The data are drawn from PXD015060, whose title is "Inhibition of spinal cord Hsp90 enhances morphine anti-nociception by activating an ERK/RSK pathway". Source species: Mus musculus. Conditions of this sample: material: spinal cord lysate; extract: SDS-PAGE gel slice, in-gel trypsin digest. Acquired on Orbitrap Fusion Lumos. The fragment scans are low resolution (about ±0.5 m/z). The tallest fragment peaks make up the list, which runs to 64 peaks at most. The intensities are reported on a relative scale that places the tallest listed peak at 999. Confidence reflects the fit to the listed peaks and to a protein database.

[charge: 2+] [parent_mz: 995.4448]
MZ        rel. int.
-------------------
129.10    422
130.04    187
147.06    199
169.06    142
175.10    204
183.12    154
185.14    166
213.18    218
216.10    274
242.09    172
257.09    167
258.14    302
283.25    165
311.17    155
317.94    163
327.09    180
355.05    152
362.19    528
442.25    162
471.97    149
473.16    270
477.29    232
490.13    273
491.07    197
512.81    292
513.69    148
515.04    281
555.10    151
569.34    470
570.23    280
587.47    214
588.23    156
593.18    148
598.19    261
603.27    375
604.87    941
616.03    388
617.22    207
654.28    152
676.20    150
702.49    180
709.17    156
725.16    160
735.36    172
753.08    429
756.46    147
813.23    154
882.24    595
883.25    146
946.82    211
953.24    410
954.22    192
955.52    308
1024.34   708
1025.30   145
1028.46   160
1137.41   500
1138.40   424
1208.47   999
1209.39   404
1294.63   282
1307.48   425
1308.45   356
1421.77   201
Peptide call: (pyro)-QYCHTHEAALAVIQS(ph)QK [0.99]
PTMs: cyclisation to pyroglutamate on the N-terminus and phosphorylation on S15
Formula: C83H129N24O29PS
Explained intensity: 56%
Order taken from the database: Q1-H4, I13-Q16
Explained peaks: b11 = 1208.47, b11(2+) = 604.87, b9 = 1024.34, b7 = 882.24, b10 = 1137.41, b10(2+) = 569.34, b6 = 753.08, b12 = 1307.48, b10 iso1 = 1138.40, y1-H2O = 129.10, b8 = 953.24, b11 iso1 = 1209.39, b5 = 616.03, b12 iso1 = 1308.45, b9(2+) = 512.81, b4 = 515.04, b5-H2O = 598.19, b8(2+) = 477.29, b5 iso1 = 617.22, y1 = 147.06, b8 iso1 = 954.22, y2-H2O or b2-H2O = 257.09, a6 = 725.16, b12(2+) = 654.28, b7 iso1 = 883.25, b9 iso1 = 1025.30